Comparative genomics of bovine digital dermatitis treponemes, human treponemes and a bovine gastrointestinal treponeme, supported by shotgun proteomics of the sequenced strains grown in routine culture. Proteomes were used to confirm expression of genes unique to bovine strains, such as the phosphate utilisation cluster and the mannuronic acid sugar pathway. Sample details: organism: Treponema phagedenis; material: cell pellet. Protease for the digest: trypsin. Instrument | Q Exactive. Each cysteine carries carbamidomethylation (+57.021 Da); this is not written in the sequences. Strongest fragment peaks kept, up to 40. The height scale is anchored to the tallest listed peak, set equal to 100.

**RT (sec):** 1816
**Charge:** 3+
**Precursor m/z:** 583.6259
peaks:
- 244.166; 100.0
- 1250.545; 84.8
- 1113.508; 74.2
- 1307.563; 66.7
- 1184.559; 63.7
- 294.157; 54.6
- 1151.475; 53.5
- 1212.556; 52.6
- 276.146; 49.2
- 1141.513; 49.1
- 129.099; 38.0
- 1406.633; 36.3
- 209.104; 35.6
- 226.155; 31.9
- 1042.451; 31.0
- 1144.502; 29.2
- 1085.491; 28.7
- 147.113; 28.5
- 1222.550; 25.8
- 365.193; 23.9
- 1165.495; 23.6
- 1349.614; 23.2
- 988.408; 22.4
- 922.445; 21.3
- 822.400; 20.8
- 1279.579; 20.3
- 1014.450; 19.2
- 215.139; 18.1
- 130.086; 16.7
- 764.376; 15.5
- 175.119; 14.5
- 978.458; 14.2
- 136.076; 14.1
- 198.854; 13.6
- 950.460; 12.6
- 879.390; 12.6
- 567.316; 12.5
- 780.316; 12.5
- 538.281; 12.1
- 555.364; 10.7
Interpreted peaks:
y1 +K 147.113
y2 +P 244.166
b3 +GVH 294.157
b4 +A 365.193
b9 988.408
b10 +R 1144.502
b11 +Y 1307.563
b12 +V 1406.633
y1-NH3 130.086
y2-H2O 226.155
b3-H2O 276.146
a11 1279.579
Imm-Y 136.076
Match: GVHAYSEEDRYVVPK (99%)
Modifications: none; Precursor error: +1.7 ppm; Explained intensity: 38%; Bond coverage: 8 of 14; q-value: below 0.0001; Measured neutral mass: 1747.856 Da; Order taken from the database: G1-H3, Y5-D9